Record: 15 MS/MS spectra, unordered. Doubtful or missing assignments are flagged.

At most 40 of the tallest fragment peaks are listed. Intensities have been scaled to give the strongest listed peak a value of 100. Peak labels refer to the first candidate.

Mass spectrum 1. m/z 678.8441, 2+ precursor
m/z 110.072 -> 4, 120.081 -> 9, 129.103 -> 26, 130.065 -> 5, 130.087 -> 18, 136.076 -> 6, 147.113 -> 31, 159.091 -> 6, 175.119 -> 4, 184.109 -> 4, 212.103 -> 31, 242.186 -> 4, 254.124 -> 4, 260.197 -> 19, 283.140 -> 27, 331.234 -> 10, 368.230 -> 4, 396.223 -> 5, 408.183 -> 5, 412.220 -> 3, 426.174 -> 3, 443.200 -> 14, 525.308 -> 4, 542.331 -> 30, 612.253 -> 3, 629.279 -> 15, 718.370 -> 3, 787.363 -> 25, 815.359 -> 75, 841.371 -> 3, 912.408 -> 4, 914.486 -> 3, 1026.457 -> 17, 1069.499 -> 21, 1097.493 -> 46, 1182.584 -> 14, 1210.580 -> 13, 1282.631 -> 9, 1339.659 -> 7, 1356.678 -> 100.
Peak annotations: 129.103 y1-H2O, 130.087 y1-NH3, 147.113 y1, 159.091 immonium W, 184.109 internal-PN-CO, 212.103 internal-PN, 242.186 y2-H2O, 254.124 b2-NH3, 260.197 y2, 283.140 internal-PNA, 331.234 y3, 396.223 internal-PNAL, 408.183 b5++, 426.174 b3-NH3, 443.200 b3, 525.308 y5-NH3, 542.331 y5, 612.253 b4-NH3, 629.279 b4, 787.363 a5, 815.359 b5, 912.408 b6, 914.486 y7, 1026.457 b7, 1069.499 a8, 1097.493 b8, 1182.584 a9, 1210.580 b9, 1356.678 precursor
Shortlist: {"NRD[Carbamidomethyl]WWPNALK": "50%", "[Carbamidomethyl]-NRDWWPNALK": "25%"}
The fragments leave the site open.
Precursor neutral mass: 1355.674 Da

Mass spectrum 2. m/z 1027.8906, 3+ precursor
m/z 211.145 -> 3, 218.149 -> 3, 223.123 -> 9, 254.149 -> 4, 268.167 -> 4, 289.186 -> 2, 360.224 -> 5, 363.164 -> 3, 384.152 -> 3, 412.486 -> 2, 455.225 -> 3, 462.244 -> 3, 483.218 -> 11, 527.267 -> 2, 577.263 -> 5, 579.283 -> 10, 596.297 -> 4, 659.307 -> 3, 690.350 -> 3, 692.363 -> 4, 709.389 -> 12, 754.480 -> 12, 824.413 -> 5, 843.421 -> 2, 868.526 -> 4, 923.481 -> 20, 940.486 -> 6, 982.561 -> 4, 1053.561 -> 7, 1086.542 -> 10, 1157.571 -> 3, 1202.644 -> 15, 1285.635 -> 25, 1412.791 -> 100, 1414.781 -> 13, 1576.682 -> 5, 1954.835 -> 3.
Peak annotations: 211.145 internal-IP, 218.149 y2, 268.167 internal-PLG, 289.186 y3, 360.224 y4, 363.164 internal-YAQ, 384.152 b4, 455.225 a5, 483.218 b5, 579.283 b6-NH3, 596.297 b6, 692.363 b7-NH3, 709.389 b7, 754.480 y8, 824.413 b8, 868.526 y9, 923.481 b9, 982.561 y10, 1086.542 b10, 1157.571 b11, 1202.644 y12, 1285.635 b12, 1412.791 y14
Shortlist: {"PDGNVLLDVYAQIASIPLGYNNPALIAAAK": "99%"}
Theoretical neutral mass: 3080.6546 Da; Intensity explained: 80%; Backbone bonds with an ion: 17 of 29; Precursor neutral mass: 3080.650 Da

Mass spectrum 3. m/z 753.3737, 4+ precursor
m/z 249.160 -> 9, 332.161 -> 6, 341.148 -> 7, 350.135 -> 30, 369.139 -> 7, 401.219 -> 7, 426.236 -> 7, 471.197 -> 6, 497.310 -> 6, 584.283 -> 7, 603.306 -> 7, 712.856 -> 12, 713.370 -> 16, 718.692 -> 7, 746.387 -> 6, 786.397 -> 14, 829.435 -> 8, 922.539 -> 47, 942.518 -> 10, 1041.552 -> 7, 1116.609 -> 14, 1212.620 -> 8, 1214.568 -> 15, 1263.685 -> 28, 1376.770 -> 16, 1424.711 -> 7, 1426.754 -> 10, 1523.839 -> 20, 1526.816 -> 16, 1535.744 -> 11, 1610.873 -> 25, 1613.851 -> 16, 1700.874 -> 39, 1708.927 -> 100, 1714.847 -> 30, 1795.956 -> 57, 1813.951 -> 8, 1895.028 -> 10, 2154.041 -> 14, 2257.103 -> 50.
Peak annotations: 350.135 internal-SFD, 401.219 y3, 746.387 b7, 829.435 y6, 942.518 y7, 1526.816 y14, 1613.851 y15, 1700.874 y16, 1795.956 y17-H2O, 1813.951 y17
Shortlist: {"QANYVGLSFDTISSTGANAAVIHYKPER isolated at M+1": "35%", "QAN[Deamidated]YVGLSFDTISSTGANAAVIHYKPER": "35%", "QANYVGLSFDTISSTGAN[Deamidated]AAVIHYKPER": "10%"}
Either deamidation, or the instrument picked a heavier isotope.
Precursor neutral mass: 3009.466 Da (M+1 peak)

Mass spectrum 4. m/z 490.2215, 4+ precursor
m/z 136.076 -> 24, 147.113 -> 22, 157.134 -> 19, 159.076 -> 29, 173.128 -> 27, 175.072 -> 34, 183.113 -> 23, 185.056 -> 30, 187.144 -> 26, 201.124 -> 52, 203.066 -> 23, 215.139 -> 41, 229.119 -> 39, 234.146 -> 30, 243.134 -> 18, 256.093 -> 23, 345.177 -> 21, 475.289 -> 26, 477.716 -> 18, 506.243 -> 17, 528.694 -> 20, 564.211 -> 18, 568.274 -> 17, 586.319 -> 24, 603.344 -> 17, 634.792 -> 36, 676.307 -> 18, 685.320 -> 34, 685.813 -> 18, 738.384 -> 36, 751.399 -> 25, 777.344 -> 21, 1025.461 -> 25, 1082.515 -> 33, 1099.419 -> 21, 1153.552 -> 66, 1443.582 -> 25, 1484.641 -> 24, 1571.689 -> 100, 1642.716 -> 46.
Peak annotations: no assignments
Shortlist: unknown
Precursor neutral mass: 1956.857 Da

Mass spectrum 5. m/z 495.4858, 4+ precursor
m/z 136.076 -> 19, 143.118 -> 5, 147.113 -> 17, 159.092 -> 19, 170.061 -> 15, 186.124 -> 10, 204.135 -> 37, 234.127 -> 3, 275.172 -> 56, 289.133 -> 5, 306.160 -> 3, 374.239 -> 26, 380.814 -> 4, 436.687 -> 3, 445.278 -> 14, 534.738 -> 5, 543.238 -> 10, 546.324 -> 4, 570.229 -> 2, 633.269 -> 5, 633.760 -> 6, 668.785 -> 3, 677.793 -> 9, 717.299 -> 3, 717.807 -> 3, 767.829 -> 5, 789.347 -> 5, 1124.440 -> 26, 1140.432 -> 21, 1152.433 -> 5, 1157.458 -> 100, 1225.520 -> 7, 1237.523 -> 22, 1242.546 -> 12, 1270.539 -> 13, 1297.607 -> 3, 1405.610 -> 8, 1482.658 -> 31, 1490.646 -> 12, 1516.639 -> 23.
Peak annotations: 136.076 immonium Y, 147.113 y1, 159.092 immonium W, 186.124 y2-H2O, 204.135 y2, 275.172 y3, 306.160 a2, 374.239 y4, 445.278 y5, 546.324 y6, 1140.432 b9-NH3, 1157.458 b9, 1242.546 a10, 1270.539 b10, 1516.639 b12-H2O
Shortlist: {"WFDTIVNQDIYTAVAGK plus a calcium ion in place of two protons (+37.947 Da), site not determined": "90%"}
Organism: Verticillium dahliae; Precursor neutral mass: 1977.914 Da

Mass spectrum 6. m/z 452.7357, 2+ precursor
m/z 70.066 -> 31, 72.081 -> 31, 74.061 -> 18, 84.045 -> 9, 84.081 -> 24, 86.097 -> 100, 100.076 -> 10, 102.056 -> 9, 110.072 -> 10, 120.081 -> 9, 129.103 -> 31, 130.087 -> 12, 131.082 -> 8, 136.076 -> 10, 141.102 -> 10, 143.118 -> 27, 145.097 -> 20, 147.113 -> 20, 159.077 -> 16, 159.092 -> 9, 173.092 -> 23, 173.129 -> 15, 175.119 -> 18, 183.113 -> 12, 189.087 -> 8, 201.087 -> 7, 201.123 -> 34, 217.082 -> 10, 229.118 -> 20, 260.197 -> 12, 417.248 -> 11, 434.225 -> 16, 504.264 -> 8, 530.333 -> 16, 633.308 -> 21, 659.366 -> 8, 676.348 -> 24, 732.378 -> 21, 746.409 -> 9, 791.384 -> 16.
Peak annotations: 72.081 immonium V, 74.061 immonium T, 84.045 immonium E-H2O, 84.081 immonium K-NH3, 86.097 immonium L/I, 102.056 immonium E, 129.103 y1-H2O, 130.087 y1-NH3, 145.097 a2, 147.113 y1, 173.092 b2, 260.197 y2, 504.264 y4, 633.308 y5, 732.378 y6
Shortlist: {"ATVEDELK": "90%"}
Theoretical neutral mass: 903.4549 Da; Intensity explained: 50%; Backbone bonds with an ion: 5 of 7; Precursor neutral mass: 903.457 Da

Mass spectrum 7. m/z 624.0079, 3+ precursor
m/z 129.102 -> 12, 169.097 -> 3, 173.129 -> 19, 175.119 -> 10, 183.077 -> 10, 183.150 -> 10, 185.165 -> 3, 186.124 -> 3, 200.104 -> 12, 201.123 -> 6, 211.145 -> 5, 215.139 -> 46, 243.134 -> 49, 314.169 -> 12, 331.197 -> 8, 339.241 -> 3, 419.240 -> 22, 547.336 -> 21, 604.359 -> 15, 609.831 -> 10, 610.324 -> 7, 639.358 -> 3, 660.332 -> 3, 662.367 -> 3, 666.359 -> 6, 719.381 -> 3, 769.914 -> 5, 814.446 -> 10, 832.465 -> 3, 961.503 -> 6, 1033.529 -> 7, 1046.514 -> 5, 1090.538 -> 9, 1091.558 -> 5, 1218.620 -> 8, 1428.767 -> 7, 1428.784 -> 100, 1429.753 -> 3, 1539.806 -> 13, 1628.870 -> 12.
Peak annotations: 175.119 y1, 183.150 internal-PL-CO, 200.104 internal-AQ, 211.145 internal-PL, 215.139 a2, 243.134 b2, 314.169 b3, 339.241 internal-PLK, 419.240 y3, 604.359 y4, 609.831 y9++, 666.359 y10++, 719.381 y5, 769.914 y12-H2O++, 814.446 y13++, 832.465 y6, 961.503 y7, 1090.538 y8, 1428.784 y11, 1539.806 y12-NH3
Shortlist: {"LEAQPLKEELDK[Carbamidomethyl]PFR": "45%", "LEAQPLKEELD[Carbamidomethyl]KPFR": "30%"}
The fragments leave the site open.
Precursor neutral mass: 1869.002 Da

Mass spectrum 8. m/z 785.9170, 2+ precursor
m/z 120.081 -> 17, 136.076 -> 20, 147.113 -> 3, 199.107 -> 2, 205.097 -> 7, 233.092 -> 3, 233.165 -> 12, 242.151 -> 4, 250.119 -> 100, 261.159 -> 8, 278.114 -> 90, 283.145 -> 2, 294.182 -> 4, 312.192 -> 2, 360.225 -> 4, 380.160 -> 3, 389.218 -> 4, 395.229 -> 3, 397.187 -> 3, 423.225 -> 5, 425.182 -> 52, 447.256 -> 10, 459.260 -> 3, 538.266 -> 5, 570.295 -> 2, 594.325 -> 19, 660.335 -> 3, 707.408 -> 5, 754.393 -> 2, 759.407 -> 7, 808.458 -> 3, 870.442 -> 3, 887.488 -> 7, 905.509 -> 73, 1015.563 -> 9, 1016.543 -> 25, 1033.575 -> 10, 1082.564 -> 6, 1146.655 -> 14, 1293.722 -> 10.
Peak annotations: 120.081 immonium F, 136.076 immonium Y, 147.113 y1, 199.107 internal-PT, 233.165 internal-FI-CO, 242.151 internal-IQ, 250.119 a2, 261.159 internal-FI, 278.114 b2, 294.182 internal-PTI-H2O, 312.192 internal-PTI, 360.225 y3, 389.218 internal-FIQ, 397.187 a3, 425.182 b3, 447.256 y4, 459.260 internal-PTIF, 538.266 b4, 594.325 y5, 660.335 internal-PTIFSN, 707.408 y6, 808.458 y7, 905.509 y8, 1015.563 y9-H2O, 1016.543 y9-NH3, 1033.575 y9, 1146.655 y10, 1293.722 y11
Shortlist: {"[Carbamidomethyl]-GYFIQPTIFSNVK": "75%"}
Precursor neutral mass: 1569.819 Da

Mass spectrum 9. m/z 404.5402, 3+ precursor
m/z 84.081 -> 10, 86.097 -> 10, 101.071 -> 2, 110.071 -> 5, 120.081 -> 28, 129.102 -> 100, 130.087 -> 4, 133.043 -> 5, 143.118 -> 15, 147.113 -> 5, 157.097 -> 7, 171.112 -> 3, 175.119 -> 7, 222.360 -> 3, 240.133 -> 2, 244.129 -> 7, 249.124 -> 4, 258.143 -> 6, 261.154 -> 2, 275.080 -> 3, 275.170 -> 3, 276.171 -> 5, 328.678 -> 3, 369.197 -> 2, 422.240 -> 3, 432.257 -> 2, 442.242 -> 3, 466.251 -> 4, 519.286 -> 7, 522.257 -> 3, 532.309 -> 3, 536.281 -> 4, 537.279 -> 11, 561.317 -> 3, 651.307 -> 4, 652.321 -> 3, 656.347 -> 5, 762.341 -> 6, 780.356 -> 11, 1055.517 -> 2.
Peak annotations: 84.081 immonium K-NH3, 101.071 immonium Q, 120.081 immonium F, 129.102 a2, 130.087 y1-NH3, 147.113 y1, 157.097 b2, 258.143 y2-NH3, 275.170 y2, 276.171 a3, 422.240 y3, 432.257 b4, 536.281 y4, 651.307 y5, 762.341 y6-H2O, 780.356 y6, 1055.517 y8
Shortlist: {"GVFKEN[Deamidated]NFQK": "95%"}
Theoretical neutral mass: 1210.5982 Da; Intensity explained: 64%; Backbone bonds with an ion: 7 of 9; Precursor neutral mass: 1210.599 Da

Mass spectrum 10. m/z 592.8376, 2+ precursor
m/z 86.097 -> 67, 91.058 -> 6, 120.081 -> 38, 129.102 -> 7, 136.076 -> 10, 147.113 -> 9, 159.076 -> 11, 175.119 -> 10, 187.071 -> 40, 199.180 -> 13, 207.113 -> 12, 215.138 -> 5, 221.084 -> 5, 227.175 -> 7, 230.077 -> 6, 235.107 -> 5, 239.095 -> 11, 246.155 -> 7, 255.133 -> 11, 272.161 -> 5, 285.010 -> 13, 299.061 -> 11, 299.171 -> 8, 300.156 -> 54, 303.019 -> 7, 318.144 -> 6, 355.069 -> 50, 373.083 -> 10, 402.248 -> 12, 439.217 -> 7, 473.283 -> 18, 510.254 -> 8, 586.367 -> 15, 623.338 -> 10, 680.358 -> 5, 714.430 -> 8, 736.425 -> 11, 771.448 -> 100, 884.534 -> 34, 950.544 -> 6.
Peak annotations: 86.097 immonium L/I, 120.081 immonium F, 129.102 y1-H2O, 136.076 immonium Y, 147.113 y1, 207.113 a2, 235.107 b2, 318.144 b3-H2O, 439.217 y3, 510.254 y4, 623.338 y5, 736.425 y6, 950.544 y8
Shortlist: {"FSTLLLAYEK": "80%"}
Precursor neutral mass: 1183.661 Da

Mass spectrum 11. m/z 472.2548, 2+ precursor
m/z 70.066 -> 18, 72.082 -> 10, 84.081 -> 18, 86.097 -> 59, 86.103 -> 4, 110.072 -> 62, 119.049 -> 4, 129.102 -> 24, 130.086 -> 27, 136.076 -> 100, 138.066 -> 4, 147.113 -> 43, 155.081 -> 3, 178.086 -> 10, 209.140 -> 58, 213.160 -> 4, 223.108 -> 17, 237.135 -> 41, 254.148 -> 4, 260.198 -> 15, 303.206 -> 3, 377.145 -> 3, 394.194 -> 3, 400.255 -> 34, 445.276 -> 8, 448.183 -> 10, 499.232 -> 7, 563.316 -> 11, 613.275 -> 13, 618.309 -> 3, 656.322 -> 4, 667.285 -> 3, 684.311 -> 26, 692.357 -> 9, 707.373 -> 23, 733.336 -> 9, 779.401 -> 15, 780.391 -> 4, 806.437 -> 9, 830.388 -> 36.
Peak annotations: 72.082 immonium V, 84.081 immonium K-NH3, 86.097 immonium L/I, 110.072 immonium H, 129.102 y1-H2O, 130.086 y1-NH3, 147.113 y1, 209.140 a2, 237.135 b2, 260.198 y2, 377.145 internal-FN[Deamidated]N, 445.276 y4, 448.183 internal-FN[Deamidated]NA, 499.232 b4, 613.275 b5, 667.285 b6-NH3, 684.311 b6, 707.373 y6, 806.437 y7
Shortlist: {"HVFN[Deamidated]NAIK": "98%"}
Theoretical neutral mass: 942.4923 Da; Intensity explained: 60%; Backbone bonds with an ion: 6 of 7; Precursor neutral mass: 942.495 Da

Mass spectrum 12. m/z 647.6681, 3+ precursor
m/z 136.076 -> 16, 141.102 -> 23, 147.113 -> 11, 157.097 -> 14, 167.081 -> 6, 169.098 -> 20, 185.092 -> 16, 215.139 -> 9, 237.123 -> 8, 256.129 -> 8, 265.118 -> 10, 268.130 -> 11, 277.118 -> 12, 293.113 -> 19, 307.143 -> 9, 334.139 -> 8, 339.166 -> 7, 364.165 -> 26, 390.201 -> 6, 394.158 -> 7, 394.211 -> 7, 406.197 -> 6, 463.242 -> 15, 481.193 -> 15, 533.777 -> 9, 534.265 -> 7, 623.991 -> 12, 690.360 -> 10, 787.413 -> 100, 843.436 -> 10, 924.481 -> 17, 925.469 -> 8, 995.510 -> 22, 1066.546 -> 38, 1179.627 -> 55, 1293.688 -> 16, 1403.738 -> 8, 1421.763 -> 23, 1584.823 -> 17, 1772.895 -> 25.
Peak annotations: 136.076 immonium Y, 141.102 a2, 147.113 y1, 157.097 internal-VG, 167.081 internal-PS-H2O, 169.098 b2, 185.092 internal-PS, 237.123 internal-TY-CO, 256.129 b3, 265.118 internal-TY, 293.113 internal-YE, 307.143 y2, 339.166 b4-H2O, 364.165 y3, 394.158 internal-TYE, 394.211 y7++, 406.197 internal-YEI, 481.193 internal-STYE, 533.777 y10++, 623.991 y17+++, 690.360 y6, 787.413 y7, 843.436 y15++, 924.481 y8, 995.510 y9, 1066.546 y10, 1179.627 y11, 1403.738 y13-H2O, 1421.763 y13, 1584.823 y14, 1772.895 y16
Shortlist: {"APSTYEILAAHPNIVGC[Carbamidomethyl]K": "99%"}
Theoretical neutral mass: 1939.9826 Da; Intensity explained: 86%; Backbone bonds with an ion: 14 of 17; Organism: Verticillium dahliae; Precursor neutral mass: 1939.982 Da

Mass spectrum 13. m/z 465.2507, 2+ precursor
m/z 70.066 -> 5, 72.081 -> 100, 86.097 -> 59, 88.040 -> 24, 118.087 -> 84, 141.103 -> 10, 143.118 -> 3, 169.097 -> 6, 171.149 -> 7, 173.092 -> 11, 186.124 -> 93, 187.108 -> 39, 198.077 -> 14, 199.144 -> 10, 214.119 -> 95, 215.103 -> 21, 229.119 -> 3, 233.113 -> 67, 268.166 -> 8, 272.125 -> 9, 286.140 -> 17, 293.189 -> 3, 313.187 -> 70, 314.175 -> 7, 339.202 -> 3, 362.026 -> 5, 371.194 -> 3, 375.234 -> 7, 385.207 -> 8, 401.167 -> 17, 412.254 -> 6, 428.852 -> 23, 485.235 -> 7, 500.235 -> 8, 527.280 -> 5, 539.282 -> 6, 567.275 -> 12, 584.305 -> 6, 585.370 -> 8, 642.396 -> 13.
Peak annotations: 72.081 immonium V, 86.097 immonium L/I, 88.040 immonium D, 118.087 y1, 171.149 internal-VV-CO, 186.124 a2, 199.144 internal-VV, 214.119 b2, 215.103 y2-H2O, 229.119 internal-LD, 233.113 y2, 272.125 internal-VDG, 286.140 internal-DGL, 313.187 b3, 371.194 internal-VVDG, 385.207 y4-H2O, 401.167 internal-DGLD, 412.254 b4, 500.235 y5-H2O, 527.280 b5, 584.305 b6
Shortlist: {"[Carbamidomethyl]-GVVVDGLDV": "75%"}
Precursor neutral mass: 928.487 Da

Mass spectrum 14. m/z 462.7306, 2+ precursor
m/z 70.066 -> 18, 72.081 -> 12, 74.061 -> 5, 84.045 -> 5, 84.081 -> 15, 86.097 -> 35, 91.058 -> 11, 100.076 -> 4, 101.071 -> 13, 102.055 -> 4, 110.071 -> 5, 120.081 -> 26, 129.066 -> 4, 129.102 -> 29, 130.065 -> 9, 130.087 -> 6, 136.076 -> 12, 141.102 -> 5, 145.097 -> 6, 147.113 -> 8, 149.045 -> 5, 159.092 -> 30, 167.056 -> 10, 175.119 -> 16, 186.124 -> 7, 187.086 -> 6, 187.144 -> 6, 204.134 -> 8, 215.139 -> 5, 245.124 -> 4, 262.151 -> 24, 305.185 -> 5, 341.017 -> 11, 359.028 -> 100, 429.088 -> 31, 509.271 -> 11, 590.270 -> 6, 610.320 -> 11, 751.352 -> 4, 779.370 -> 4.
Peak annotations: 74.061 immonium T, 84.081 immonium K-NH3, 101.071 a2, 120.081 immonium F, 129.066 b2, 129.102 y1-H2O, 130.087 y1-NH3, 147.113 y1, 159.092 immonium W, 186.124 y2-H2O, 204.134 y2, 305.185 y3, 509.271 y5, 610.320 y6, 779.370 y7-NH3
Shortlist: {"GAWTGFTGK": "95%"}
Theoretical neutral mass: 923.4501 Da; Intensity explained: 34%; Backbone bonds with an ion: 6 of 8; Precursor neutral mass: 923.447 Da

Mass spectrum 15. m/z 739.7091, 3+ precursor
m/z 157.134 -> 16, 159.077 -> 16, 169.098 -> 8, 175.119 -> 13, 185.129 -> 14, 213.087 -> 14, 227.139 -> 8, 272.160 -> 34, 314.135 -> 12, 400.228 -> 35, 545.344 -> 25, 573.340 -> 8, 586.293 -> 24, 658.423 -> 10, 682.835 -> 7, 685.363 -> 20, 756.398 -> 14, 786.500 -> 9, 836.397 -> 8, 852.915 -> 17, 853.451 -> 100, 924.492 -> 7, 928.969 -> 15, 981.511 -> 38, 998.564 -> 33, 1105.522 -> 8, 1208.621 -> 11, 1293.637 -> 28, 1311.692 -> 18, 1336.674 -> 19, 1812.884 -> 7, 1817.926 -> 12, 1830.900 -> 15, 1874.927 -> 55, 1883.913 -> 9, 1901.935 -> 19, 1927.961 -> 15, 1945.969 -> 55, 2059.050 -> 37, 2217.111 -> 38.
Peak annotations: 157.134 internal-AL-CO, 159.077 b2, 169.098 internal-AP, 175.119 y1, 185.129 internal-AL, 272.160 b3, 400.228 y3, 586.293 y5, 685.363 y6, 756.398 y7, 852.915 y17++, 853.451 y8, 924.492 y9, 928.969 y19-H2O++, 981.511 y10, 1105.522 b12-H2O, 1293.637 b14, 1874.927 y19, 1927.961 y20-H2O, 1945.969 y20, 2059.050 y21, 2217.111 precursor
Shortlist: {"SALAGIDAVVSTLGAPAVGEPQR, carrying a calcium ion in place of two protons (+37.947 Da) at an undetermined site": "90%"}
Precursor neutral mass: 2216.105 Da

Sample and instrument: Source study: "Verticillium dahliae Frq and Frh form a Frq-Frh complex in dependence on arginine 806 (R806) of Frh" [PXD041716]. Organism(s): Verticillium dahliae JR2. Protease for the digest: trypsin. MS/MS acquired on Q Exactive HF. The software merged each recognised isotope cluster into one peak at charge 1.